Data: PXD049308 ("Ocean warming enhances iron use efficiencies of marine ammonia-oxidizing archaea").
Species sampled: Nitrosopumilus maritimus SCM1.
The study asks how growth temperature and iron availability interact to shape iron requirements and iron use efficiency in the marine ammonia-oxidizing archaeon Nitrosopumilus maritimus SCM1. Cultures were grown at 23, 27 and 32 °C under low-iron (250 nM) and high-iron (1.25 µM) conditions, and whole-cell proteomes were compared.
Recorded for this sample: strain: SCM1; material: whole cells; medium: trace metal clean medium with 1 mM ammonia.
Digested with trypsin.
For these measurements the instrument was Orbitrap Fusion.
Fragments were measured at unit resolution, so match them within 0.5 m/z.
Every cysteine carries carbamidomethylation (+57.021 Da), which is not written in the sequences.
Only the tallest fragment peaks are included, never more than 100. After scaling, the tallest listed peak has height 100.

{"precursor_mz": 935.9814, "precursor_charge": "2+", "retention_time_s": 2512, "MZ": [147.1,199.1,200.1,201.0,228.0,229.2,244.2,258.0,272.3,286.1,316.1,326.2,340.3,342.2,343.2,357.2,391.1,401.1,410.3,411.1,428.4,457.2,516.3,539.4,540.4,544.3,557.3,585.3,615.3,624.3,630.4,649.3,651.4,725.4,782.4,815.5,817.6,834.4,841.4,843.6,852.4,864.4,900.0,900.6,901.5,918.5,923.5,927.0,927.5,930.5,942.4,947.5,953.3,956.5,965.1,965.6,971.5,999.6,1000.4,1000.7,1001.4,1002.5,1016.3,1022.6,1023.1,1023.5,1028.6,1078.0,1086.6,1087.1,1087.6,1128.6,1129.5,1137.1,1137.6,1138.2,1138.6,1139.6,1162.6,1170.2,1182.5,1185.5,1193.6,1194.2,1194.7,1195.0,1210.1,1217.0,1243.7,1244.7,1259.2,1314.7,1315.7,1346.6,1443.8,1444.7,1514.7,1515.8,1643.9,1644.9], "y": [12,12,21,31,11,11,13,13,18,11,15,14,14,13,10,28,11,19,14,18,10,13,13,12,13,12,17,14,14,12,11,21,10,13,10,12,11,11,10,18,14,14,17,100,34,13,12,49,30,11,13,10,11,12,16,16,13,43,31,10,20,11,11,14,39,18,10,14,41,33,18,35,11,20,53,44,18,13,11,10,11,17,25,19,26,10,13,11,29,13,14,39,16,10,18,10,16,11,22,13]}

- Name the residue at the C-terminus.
  Arginine, written R.

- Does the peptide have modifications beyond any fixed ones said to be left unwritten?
  No.

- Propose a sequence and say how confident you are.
  * QVEAEADEVGTIINNLR (99%)

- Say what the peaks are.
  200.1	a2
340.3	b3-NH3
357.2	b3
410.3	b4-H2O
411.1	b4-NH3
428.4	b4
516.3	y4
539.4	b5-H2O
557.3	b5
725.4	b7-H2O
843.6	y7
900.6	y8
901.5	y8 iso1
927.0	parent-H2O^2
971.5	b9
999.6	y9
1028.6	b10
1128.6	y10
1243.7	y11
1244.7	y11 iso1
1314.7	y12
1315.7	y12 iso1
1443.8	y13
1444.7	y13 iso1
1514.7	y14
1515.8	y14 iso1
1643.9	y15
1644.9	y15 iso1

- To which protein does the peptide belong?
  Uncharacterized protein (Nmar_0031, A9A522), residues 113 to 129.

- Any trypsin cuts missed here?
  Missed cleavages: none.

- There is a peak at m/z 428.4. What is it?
  That's b4 at m/z 428.4, in other words the first 4 residues (QVEA), charge 1+.